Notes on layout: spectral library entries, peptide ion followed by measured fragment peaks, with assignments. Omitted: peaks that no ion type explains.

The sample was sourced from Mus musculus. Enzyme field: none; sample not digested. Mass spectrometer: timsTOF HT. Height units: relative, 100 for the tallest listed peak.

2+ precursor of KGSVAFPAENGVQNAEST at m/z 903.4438
```
  315.128 = 5.16 <int. AEN>
  372.222 = 7.43 <b4>
  407.175 = 6.10 <y4>
  443.263 = 31.42 <b5>
  503.217 = 15.01 <y5-H2O>
  521.226 = 5.55 <y5>
  529.773 = 5.55 <b11^2>
  590.332 = 100.00 <b6>
  632.261 = 5.40 <y6-NH3>
  649.274 = 10.01 <y6>
  691.831 = 7.51 <b14-NH3^2>
  727.366 = 10.40 <b15-NH3^2>
  735.872 = 43.38 <b15^2>
  800.393 = 38.38 <b16^2>
  805.363 = 10.94 <y8>
  835.399 = 5.47 <b17-NH3^2>
  894.449 = 10.32 <prec-H2O^2>
  894.917 = 12.04 <prec-NH3^2>
  1058.520 = 7.66 <b11>
  1140.573 = 6.10 <b12-NH3>
  1157.593 = 5.24 <b12>
  1216.545 = 8.44 <y12>
  1285.652 = 5.63 <b13>
```
P(correct): 99%

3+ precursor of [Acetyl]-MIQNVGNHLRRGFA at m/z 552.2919
```
  242.148 = 3.01 <int. IQ>
  287.141 = 3.90 <b2>
  356.192 = 3.78 <int. IQN>
  415.201 = 3.46 <b3>
  428.753 = 2.88 <y7^2>
  456.913 = 2.13 <y12^3>
  485.773 = 2.25 <y8^2>
  494.607 = 11.79 <y13^3>
  505.769 = 2.24 <y9-NH3^2>
  514.281 = 25.83 <y9^2>
  529.244 = 2.21 <b4>
  546.289 = 1.31 <prec-H2O^3>
  546.621 = 1.55 <prec-NH3^3>
  555.305 = 1.86 <y10-NH3^2>
  563.815 = 23.72 <y10^2>
  612.326 = 8.64 <y11-NH3^2>
  620.838 = 91.99 <y11^2>
  628.312 = 1.36 <b5>
  676.354 = 29.44 <y12-NH3^2>
  684.867 = 100.00 <y12^2>
  702.407 = 1.45 <y6-NH3>
  732.898 = 4.90 <y13-NH3^2>
  733.400 = 5.29 <y13-NH3^2 M+1>
  741.409 = 41.46 <y13^2>
```
P(correct): 99%